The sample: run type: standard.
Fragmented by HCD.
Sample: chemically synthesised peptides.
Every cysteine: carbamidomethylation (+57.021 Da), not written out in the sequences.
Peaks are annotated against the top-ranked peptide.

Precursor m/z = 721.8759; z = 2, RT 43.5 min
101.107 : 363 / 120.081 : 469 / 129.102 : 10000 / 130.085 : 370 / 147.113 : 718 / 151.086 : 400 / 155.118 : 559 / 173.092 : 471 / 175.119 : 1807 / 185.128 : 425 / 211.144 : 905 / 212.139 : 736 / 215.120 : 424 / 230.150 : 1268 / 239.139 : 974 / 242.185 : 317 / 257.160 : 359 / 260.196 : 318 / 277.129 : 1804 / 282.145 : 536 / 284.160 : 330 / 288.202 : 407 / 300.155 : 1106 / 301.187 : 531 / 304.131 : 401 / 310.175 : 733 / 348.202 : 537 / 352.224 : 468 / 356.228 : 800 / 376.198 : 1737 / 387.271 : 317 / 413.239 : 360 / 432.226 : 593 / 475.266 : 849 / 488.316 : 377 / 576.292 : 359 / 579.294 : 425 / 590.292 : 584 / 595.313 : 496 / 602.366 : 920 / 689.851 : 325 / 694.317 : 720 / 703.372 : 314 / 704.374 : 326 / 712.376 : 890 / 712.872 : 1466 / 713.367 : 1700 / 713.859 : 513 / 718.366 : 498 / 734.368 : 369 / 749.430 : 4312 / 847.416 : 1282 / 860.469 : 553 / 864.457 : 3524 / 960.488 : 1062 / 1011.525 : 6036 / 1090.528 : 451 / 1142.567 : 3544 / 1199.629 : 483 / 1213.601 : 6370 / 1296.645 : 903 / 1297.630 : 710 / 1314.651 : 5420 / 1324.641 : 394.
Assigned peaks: [(101.107, "a1"), (120.081, "imm F"), (173.092, "internal TA"), (175.119, "y1"), (212.139, "b2-H2O"), (230.150, "b2"), (284.160, "b3-NH3"), (288.202, "y2"), (301.187, "b3"), (304.131, "internal TAM"), (387.271, "y3"), (432.226, "b4"), (488.316, "y4"), (579.294, "b5"), (602.366, "y5"), (694.317, "b6"), (712.872, "parent-H2O++"), (713.367, "parent-NH3++"), (749.430, "y6"), (864.457, "y7"), (1011.525, "y8"), (1142.567, "y9"), (1213.601, "y10"), (1296.645, "y11-H2O"), (1297.630, "y11-NH3"), (1314.651, "y11")]
Peptide call: KTAMFDFNTVLR
Confidence: confident
Modifications: none | Formula: C65H103N17O18S | Error: -1.1 ppm | Share of listed intensity explained: 57% | Bonds covered: 11 of 11 | Stretches of unproven order: none